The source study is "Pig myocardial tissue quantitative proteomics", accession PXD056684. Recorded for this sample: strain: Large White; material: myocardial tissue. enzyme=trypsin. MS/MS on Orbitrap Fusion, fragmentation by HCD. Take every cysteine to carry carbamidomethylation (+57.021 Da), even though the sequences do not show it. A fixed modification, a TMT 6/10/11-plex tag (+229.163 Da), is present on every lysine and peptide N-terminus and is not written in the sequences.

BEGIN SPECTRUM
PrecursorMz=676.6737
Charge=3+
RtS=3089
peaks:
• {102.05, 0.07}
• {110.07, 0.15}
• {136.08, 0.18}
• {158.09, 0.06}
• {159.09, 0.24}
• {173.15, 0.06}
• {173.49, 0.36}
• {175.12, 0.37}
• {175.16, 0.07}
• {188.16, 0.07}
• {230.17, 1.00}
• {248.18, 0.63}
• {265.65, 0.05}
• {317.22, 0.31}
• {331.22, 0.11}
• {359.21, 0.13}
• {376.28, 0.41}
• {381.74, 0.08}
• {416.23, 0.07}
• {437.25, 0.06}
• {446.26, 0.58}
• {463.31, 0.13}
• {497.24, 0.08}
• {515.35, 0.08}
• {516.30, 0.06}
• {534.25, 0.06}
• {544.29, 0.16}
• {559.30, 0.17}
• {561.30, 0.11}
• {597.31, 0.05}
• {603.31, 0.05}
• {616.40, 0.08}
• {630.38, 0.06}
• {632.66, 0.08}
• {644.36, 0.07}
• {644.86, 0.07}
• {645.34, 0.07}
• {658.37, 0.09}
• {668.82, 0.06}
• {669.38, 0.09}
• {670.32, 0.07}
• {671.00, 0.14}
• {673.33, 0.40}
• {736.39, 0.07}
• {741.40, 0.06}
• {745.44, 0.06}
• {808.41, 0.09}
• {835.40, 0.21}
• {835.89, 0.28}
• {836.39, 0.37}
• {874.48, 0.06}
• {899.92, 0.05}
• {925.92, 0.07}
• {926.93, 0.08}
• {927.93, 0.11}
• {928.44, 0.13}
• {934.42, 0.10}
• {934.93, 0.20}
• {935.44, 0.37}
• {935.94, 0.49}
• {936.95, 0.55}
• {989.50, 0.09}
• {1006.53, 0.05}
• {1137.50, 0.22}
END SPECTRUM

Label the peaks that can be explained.
y1 = 376.28; y3 2+ = 317.22; y4 2+ = 381.74; y5 2+ = 446.26; y6 = 1006.53; y11 2+ = 835.40; b1 = 359.21; b2 = 416.23; b3 = 544.29; b4 = 673.33; b7 = 1137.50; y2-NH3 = 515.35; y3-NH3 = 616.40; y4-NH3 = 745.44; y5-NH3 = 874.48; y5-H2O 2+ = 437.25; y6-NH3 = 989.50; a1 = 331.22; a3 = 516.30; a4 = 645.34; precursor-NH3 3+ = 671.00; immonium E = 102.05; immonium Y = 136.08; immonium W = 159.09; whole tag = 230.17

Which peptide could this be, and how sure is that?
EGQEYWDEETRK
Reliability: near certain, 99%

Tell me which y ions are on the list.
y1, y3, y4, y5, y6 and y11.